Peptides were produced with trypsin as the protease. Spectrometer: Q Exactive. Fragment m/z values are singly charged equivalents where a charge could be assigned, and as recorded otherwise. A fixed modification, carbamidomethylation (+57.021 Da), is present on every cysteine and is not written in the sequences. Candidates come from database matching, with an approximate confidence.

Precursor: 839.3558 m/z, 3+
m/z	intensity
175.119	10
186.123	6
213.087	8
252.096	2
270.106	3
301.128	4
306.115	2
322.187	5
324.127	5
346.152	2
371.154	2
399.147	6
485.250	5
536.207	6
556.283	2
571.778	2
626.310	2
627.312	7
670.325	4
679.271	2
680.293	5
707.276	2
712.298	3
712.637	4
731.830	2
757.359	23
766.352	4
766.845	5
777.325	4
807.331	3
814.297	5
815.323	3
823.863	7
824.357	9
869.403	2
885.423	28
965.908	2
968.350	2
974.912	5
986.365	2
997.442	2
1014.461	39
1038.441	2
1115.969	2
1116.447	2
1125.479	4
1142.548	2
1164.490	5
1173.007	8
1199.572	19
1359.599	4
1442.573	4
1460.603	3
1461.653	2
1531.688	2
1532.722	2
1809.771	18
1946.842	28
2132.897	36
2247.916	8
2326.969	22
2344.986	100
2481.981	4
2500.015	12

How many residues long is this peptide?
22 amino acid residues.

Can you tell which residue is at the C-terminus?
Arginine, R.

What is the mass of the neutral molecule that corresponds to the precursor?
2515.046 Da, calculated as (m/z − 1.00728) × 3.

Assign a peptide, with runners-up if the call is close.
GNPDGEHYDATCGKEQSNAYFR
Confidence: 0.99

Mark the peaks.
175.119: y1 | 322.187: y2 | 485.250: y3 | 556.283: y4 | 670.325: y5 | 757.359: y6 | 885.423: y7 | 1014.461: y8 | 1142.548: y9 | 571.778: y9^2 | 1199.572: y10 | 1359.599: y11 | 1531.688: y13 | 766.352: y13^2 | 823.863: y14^2 | 1809.771: y15 | 1946.842: y16 | 1038.441: y17^2 | 2132.897: y18 | 2247.916: y19 | 2344.986: y20 | 1173.007: y20^2 | 707.276: b7 | 997.442: y8-NH3 | 1115.969: y19-NH3^2 | 2326.969: y20-H2O | 1164.490: y20-NH3^2 | 252.096: b3-NH3 | 968.350: b9-NH3 | 807.331: b15-H2O^2 | 679.271: a7 | 186.123: internal GK | 213.087: internal PD | 270.106: internal PDG | 301.128: internal HY | 324.127: internal GEH | 346.152: internal CGK | 399.147: internal PDGE | 536.207: internal PDGEH